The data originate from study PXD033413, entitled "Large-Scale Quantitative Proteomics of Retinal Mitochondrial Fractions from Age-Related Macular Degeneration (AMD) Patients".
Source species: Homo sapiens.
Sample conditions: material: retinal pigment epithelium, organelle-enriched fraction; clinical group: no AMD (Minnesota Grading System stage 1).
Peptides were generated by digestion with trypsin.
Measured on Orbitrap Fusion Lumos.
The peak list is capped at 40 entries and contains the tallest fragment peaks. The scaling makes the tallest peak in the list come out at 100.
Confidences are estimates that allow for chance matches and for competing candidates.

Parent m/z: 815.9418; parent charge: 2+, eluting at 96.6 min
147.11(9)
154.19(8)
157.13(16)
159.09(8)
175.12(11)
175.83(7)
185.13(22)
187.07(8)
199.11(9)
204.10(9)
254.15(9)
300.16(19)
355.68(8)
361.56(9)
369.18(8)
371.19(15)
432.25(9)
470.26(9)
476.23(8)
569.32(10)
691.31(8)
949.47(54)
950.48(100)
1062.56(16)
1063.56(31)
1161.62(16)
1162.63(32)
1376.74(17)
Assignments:
y1	175.12
y4	432.25
y8	949.47
y9	1062.56
y10	1161.62
b2	185.13
b4	371.19
b5	470.26
b6	569.32
a2	157.13
internal LAD	300.16
Best hit: ALADVVIPQEYGISR
Probability correct: 0.98
Mods: none
Molecular formula: C73H119N19O23
Share of listed intensity explained: 41%
Backbone bonds with an ion: 7 of 14
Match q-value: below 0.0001
Source protein: Inositol hexakisphosphate and diphosphoinositol-pentakisphosphate kinase 1 (PPIP5K1, Q6PFW1)
Residues: 766-780
Species: Homo sapiens
Observed mass: 1629.869 Da
Order not fixed by the main ion series: A1-L2, A3-D4, P8-Y11, G12-S14